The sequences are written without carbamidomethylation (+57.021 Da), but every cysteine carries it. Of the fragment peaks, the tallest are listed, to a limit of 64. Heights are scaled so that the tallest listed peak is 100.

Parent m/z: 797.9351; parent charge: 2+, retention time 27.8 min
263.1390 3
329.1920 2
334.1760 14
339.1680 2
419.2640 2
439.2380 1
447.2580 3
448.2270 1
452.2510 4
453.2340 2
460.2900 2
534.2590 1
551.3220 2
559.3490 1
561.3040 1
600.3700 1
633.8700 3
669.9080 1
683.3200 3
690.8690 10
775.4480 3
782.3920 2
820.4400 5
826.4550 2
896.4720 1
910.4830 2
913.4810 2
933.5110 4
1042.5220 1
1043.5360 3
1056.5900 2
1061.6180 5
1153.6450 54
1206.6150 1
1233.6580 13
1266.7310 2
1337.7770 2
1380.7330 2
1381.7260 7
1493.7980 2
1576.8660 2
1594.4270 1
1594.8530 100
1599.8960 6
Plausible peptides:
1. TLFGDKLCTVATLR (secure, 99%)
PTMs: only the fixed ones; Elemental formula: C70H119N19O21S; Calculated monoisotopic mass: 1593.8549 Da; Precursor error: +0.5 ppm; Share of listed intensity explained: 18%; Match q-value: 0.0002; Source protein: Albumin (ALB, P02768); Location: 92-105; Protein's organism: Homo sapiens
Explained peaks:
ion	m/z
y11	1233.6580
y12^2	690.8690
y7	820.4400
y9	1061.6180
y8	933.5110
b7	775.4480
y13	1493.7980
y12	1380.7330
y4	460.2900
y5	559.3490
b5	534.2590
b11	1206.6150

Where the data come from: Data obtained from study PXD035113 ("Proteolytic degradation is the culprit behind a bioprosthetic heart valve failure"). Species sampled: Homo sapiens. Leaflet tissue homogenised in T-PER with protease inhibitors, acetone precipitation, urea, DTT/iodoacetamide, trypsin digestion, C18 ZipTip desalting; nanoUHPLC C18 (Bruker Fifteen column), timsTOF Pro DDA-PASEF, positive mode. The digest was prepared with trypsin.